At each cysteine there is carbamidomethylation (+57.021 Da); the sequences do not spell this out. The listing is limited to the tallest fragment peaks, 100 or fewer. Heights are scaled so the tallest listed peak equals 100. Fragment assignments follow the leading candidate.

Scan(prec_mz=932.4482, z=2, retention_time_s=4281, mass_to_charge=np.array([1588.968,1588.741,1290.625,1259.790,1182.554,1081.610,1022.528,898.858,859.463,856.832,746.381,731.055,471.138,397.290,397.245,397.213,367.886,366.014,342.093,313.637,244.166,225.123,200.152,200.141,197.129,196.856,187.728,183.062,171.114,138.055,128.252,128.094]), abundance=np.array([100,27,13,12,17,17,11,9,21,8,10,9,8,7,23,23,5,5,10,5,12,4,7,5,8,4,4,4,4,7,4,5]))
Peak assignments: 197.129 = a2, 225.123 = b2, 746.381 = y6, 859.463 = y7, 1022.528 = y8, 1182.554 = y9
Leading candidate: (pyro)-QLESLQCYLEEANRK
Est. probability: 90%
Other possibilities: -
PTMs: cyclisation to pyroglutamate on the N-terminus
Share of listed intensity explained: 17%
Cleavages seen: 5 of 14
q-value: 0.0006
Neutral mass: 1862.882 Da
Order not shown by the fragments: Q1-L2, E3-Q6, E10-K15

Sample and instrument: Organism of origin: Schistosoma mansoni. Experimental condition: material: esophageal fragment of adult worm; time: adult, 45 days after mouse infection. The digestion used trypsin. MS instrument: Q Exactive HF.